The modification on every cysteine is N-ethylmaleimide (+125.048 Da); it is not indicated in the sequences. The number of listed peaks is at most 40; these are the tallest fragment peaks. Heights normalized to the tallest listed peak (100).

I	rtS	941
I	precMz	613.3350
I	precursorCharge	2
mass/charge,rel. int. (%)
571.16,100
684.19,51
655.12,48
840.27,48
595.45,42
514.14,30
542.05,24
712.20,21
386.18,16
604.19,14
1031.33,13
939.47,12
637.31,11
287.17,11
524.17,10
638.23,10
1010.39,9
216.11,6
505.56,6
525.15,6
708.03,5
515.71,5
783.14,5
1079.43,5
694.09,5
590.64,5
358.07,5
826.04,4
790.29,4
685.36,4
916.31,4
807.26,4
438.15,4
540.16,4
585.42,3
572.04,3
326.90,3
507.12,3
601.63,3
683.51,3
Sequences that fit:
- SQAVGVIGPNQR (firm)
Molecular formula: C51H88N18O17 | Calculated mass: 1224.6575 Da | Explained intensity: 77% | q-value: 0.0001 | Residues the ladder does not order: S1-Q2, P9-R12
Peak annotations:
y(5) 571.16
y(6) 684.19
b(7) 655.12
y(8) 840.27
y(4) 514.14
b(6) 542.05
b(8) 712.20
b(4) 386.18
parent-H2O^2+ 604.19
y(9) 939.47
b(7)-H2O 637.31
b(3) 287.17
b(6)-H2O 524.17
y(10) 1010.39
b(2) 216.11
y(10)^2+ 505.56
y(7) 783.14
b(8)-H2O 694.09
a(4) 358.07
y(6) M+1 685.36
y(5) M+1 572.04

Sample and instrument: Proteins were proteolysed with trypsin. Fragmentation: CID; instrument: Orbitrap Fusion Lumos. The fragment scans are low resolution (about ±0.5 m/z).